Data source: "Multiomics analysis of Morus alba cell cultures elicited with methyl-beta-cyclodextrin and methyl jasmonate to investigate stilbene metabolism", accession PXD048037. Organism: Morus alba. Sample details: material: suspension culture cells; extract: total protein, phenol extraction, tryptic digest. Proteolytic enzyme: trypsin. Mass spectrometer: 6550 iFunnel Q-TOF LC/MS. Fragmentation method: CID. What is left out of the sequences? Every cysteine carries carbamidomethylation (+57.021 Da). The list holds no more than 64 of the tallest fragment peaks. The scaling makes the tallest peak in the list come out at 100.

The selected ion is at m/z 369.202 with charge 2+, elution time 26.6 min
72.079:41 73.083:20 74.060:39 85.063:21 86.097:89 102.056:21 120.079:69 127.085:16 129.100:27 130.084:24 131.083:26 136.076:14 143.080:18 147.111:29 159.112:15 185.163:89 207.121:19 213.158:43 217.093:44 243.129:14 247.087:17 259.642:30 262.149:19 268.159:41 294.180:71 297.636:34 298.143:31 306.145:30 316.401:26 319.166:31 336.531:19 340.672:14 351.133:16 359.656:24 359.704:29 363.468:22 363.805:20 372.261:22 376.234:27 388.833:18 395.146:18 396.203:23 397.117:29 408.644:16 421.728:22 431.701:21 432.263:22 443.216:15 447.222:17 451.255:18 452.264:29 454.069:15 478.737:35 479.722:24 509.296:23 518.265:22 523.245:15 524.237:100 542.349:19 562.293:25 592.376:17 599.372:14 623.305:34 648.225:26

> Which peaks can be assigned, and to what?
a1	74.060
immonium L/I	86.097
immonium F	120.079
a2	131.083
y2	262.149
b3	306.145
y3	319.166
y4	432.263
y5-17	562.293

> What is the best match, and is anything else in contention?
TGFLGSR
Confidence: highly likely
Competing matches: none close